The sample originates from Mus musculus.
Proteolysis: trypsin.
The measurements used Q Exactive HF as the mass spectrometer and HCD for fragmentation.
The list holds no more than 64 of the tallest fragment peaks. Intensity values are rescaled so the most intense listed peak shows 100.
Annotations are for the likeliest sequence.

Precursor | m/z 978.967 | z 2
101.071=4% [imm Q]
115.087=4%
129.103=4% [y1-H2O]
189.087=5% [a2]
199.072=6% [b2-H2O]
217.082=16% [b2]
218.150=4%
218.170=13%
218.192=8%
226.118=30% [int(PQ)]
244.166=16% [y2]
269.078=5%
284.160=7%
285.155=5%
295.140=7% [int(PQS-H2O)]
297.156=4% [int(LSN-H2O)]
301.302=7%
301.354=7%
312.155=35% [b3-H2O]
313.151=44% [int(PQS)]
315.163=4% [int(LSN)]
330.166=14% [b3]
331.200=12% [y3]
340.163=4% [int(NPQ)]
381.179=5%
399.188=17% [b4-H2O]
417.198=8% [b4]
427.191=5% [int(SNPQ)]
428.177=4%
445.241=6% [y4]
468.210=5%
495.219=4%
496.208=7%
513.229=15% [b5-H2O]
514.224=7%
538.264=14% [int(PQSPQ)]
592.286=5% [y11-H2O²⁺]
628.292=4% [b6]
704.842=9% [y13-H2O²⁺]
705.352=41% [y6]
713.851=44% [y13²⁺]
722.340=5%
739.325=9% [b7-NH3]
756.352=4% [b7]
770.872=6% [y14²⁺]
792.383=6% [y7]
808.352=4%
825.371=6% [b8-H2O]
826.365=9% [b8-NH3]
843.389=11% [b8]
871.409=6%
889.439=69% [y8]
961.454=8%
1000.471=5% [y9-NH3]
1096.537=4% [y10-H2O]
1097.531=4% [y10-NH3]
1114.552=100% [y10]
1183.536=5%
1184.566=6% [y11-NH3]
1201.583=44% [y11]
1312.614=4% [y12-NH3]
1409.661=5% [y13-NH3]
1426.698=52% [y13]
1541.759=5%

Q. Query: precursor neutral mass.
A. That works out to 1955.919 Da: (m/z − 1.00728) × 2.

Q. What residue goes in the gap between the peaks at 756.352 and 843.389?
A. Taking the difference yields 87.037, in agreement with serine (S), residue mass 87.032.

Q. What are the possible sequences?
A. DTLSNPQSPQPSPYNSPK [99%]